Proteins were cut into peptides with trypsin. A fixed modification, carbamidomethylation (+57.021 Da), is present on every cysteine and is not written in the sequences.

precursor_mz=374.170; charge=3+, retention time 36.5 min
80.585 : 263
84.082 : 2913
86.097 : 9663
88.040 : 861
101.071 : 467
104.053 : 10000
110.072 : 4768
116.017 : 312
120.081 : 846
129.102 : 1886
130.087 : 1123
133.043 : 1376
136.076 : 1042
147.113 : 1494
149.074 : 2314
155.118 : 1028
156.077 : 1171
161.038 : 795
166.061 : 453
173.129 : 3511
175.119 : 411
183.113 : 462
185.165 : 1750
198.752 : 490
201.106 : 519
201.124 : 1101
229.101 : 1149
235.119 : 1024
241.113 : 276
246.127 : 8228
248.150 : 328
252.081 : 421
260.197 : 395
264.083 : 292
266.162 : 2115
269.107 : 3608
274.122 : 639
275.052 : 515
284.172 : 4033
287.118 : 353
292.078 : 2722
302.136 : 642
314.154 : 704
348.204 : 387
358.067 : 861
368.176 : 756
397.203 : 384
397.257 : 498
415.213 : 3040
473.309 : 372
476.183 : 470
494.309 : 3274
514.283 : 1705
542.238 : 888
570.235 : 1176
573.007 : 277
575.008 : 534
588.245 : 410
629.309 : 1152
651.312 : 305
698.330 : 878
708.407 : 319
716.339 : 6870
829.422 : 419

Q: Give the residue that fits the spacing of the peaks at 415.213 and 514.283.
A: Measured gap 99.070 versus residue mass 99.068: a match to valine (V).

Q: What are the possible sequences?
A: MCISDVMHK 99%

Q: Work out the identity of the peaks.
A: imm(K-NH3) = 84.082; imm(L/I) = 86.097; imm(D) = 88.040; imm(M) = 104.053; imm(H) = 110.072; y1-H2O = 129.102; y1-NH3 = 130.087; imm(C(cam)) = 133.043; y1 = 147.113; int IS-CO = 173.129; int IS-H2O = 183.113; int IS = 201.124; int MH-CO = 241.113; int CI-CO = 246.127; a2 = 264.083; y2-H2O = 266.162; int MH = 269.107; int CI = 274.122; y2 = 284.172; b2 = 292.078; int SDV = 302.136; int VMH = 368.176; y3-H2O = 397.203; y3 = 415.213; int CISD = 476.183; y4 = 514.283; y5 = 629.309; y6-H2O = 698.330; y6 = 716.339; y7 = 829.422

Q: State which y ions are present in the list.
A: y1, y2, y3, y4, y5, y6 and y7.

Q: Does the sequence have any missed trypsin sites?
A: No site was missed.

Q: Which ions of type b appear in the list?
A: b2.

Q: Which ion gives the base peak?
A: The ion observed at m/z 104.053 is imm(M). It represents the immonium ion of methionine.